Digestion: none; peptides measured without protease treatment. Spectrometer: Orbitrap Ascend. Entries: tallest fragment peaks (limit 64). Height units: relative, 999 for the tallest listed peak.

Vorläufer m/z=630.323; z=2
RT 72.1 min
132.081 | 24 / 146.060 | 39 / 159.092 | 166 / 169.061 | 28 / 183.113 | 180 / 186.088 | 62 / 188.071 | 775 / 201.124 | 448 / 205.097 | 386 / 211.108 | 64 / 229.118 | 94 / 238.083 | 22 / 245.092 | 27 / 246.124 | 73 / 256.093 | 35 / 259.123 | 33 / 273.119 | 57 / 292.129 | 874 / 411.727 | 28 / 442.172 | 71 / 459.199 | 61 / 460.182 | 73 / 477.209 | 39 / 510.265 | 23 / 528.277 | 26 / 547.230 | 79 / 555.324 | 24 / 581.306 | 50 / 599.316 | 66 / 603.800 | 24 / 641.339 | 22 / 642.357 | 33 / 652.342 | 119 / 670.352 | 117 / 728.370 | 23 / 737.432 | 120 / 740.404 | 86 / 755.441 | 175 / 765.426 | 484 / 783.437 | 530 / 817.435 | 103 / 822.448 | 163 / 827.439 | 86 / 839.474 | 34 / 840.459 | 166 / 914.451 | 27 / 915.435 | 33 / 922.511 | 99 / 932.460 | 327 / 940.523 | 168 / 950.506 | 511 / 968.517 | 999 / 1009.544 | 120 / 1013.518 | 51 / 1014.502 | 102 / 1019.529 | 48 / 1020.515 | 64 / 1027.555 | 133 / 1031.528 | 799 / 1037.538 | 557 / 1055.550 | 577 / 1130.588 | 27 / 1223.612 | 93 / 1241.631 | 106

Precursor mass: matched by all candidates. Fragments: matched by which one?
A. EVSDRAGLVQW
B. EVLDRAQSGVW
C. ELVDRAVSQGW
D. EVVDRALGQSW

Option D. How many b and y ions does each candidate match? 6 for A, 6 for B, 6 for C and 15 for D.

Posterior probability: 99%
What each peak is: 159.092 [immonium W] | 186.088 [int(GQ)] | 201.124 [a2+] | 205.097 [y1+] | 211.108 [b2-H2O+] | 229.118 [b2+] | 273.119 [int(GQS)] | 292.129 [y2+] | 411.727 [b8-H2O++] | 459.199 [y4-H2O+] | 460.182 [y4-NH3+] | 477.209 [y4+] | 528.277 [b10++] | 581.306 [b5-H2O+] | 599.316 [b5+] | 642.357 [a6+] | 652.342 [b6-H2O+] | 670.352 [b6+] | 755.441 [a7+] | 765.426 [b7-H2O+] | 783.437 [b7+] | 817.435 [y7+] | 822.448 [b8-H2O+] | 840.459 [b8+] | 914.451 [y8-H2O+] | 915.435 [y8-NH3+] | 932.460 [y8+] | 940.523 [a9+] | 950.506 [b9-H2O+] | 968.517 [b9+] | 1013.518 [y9-H2O+] | 1014.502 [y9-NH3+] | 1027.555 [a10+] | 1031.528 [y9+] | 1037.538 [b10-H2O+] | 1055.550 [b10+] | 1130.588 [y10+]